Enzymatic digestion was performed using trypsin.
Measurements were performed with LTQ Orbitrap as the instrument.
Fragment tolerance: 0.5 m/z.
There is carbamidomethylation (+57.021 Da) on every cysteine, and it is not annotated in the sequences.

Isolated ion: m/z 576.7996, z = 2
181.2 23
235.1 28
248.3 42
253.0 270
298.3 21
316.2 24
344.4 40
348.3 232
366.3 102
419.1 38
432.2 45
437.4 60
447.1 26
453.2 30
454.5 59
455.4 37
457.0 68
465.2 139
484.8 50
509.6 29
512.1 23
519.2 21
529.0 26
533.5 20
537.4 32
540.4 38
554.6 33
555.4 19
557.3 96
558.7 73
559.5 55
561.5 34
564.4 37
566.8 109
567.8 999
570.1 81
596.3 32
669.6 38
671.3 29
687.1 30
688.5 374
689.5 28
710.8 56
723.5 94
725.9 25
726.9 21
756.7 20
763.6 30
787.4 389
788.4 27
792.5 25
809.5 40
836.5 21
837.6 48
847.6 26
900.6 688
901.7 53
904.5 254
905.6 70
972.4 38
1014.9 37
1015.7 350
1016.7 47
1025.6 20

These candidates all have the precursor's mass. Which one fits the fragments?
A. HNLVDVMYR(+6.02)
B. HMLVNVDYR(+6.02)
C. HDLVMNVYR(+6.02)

Best fit: C

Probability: 99%
Ion assignments:
| m/z | ion |
|---|---|
| 181.2 | y1 |
| 235.1 | b2-H2O |
| 253.0 | b2 |
| 344.4 | y2 |
| 348.3 | b3-H2O |
| 366.3 | b3 |
| 465.2 | b4 |
| 540.4 | y4-NH3 |
| 557.3 | y4 |
| 567.8 | parent-H2O^2+ |
| 596.3 | b5 |
| 671.3 | y5-NH3 |
| 688.5 | y5 |
| 689.5 | y5 iso1 |
| 787.4 | y6 |
| 788.4 | y6 iso1 |
| 792.5 | b7-NH3 |
| 809.5 | b7 |
| 900.6 | y7 |
| 901.7 | y7 iso1 |
| 972.4 | b8 |
| 1015.7 | y8 |
| 1016.7 | y8 iso1 |